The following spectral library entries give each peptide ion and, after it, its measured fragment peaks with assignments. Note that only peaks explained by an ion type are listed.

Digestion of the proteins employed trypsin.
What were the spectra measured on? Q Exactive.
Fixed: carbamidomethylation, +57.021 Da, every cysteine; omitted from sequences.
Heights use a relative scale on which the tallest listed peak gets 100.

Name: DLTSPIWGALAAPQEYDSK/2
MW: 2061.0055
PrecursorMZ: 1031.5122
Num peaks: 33
101.071 2 immonium Q
129.102 3 y1-H2O
136.076 3 immonium Y
147.113 3 y1
159.092 8 immonium W
183.150 22 int(PI-CO)
185.093 2 int(SP)
201.124 20 a2
211.145 14 int(PI)
226.118 12 int(PQ)
229.118 9 b2
234.146 10 y2
242.150 2 int(GAL)
312.156 14 b3-H2O
315.146 4 int(WGA)
330.167 4 b3
331.161 2 y3-H2O
349.172 5 y3
355.162 14 int(PQE)
397.222 4 int(PIW)
399.187 8 b4-H2O
417.200 2 b4
454.244 4 int(PIWG)
512.238 14 y4
518.223 4 int(PQEY)
633.250 15 int(PQEYD)
641.276 11 y5
866.390 100 y7
937.424 29 y8
1008.455 11 y9
1121.540 6 y10
1192.578 3 y11
1249.599 13 y12
Match confidence: 99%

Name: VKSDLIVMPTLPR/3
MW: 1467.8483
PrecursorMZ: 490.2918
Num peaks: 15
104.052 39 immonium M
175.119 27 y1
181.096 5 int(PT-H2O)
199.108 7 int(PT)
255.145 26 y2-NH3
272.172 11 y2
292.183 6 y5++
316.150 12 int(SDL)
429.234 11 int(SDLI)
486.302 8 y4
543.312 6 b5
565.348 7 y5-H2O
583.358 100 y5
656.398 8 b6
813.453 7 y7
Match confidence: 99%

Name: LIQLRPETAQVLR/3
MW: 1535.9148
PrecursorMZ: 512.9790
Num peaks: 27
101.070 6 immonium Q
102.055 1 immonium E
112.087 3 immonium R-NH3
158.092 3 y1-NH3
175.118 16 y1
199.180 31 a2
214.154 2 int(IQ-CO)
227.174 3 b2
242.149 2 int(IQ)
271.176 3 y2-NH3
288.202 3 y2
341.217 15 int(QVL)
387.269 1 y3
398.249 3 int(QLR)
515.329 3 y4
526.792 1 y9-NH3++
535.304 4 y9++
586.365 2 y5
687.411 5 y6
816.446 1 y7
895.496 1 y8-H2O
913.506 24 y8
1052.574 2 y9-NH3
1182.692 19 y10
1292.729 17 y11-H2O
1310.750 100 y11
1423.833 22 y12
Match confidence: 99%

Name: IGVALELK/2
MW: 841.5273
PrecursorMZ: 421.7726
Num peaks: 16
129.103 90 y1-H2O
130.086 28 y1-NH3
143.118 37 a2
147.113 73 y1
171.113 73 b2
228.135 86 int(GVA)
260.196 100 y2
270.182 9 b3
314.171 45 int(ALE)
341.218 21 b4
371.227 42 y3-H2O
389.238 46 y3
502.324 51 y4
573.359 52 y5
672.429 22 y6
729.448 88 y7
Match confidence: 99%